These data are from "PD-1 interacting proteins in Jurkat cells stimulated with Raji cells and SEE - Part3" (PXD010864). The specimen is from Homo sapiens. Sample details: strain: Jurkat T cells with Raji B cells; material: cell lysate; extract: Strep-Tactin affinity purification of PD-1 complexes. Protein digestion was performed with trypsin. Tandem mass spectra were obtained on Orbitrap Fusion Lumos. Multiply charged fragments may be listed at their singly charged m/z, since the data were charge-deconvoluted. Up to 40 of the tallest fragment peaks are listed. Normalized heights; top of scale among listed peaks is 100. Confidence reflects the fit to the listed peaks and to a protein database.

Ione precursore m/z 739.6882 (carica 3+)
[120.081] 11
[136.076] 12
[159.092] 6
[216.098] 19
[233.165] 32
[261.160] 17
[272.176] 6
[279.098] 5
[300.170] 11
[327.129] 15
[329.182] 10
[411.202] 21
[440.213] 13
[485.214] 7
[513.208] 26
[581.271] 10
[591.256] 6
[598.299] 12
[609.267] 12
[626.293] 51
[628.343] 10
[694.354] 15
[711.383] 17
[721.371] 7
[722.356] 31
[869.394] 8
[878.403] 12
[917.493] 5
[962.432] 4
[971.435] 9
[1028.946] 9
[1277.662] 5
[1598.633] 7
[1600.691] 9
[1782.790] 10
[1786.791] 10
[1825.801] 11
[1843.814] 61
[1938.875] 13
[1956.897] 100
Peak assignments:
mz,ion
1956.897,y18
1843.814,y17
233.165,a2
261.160,b2
1938.875,y18-H2O
1825.801,y17-H2O
120.081,Imm-F
1786.791,y16
1600.691,y14
917.493,y8
Leading candidate: FIIGSVSEDNSEDEISNLVK plus a sodium ion in place of a proton (+21.982 Da), site not determined - possible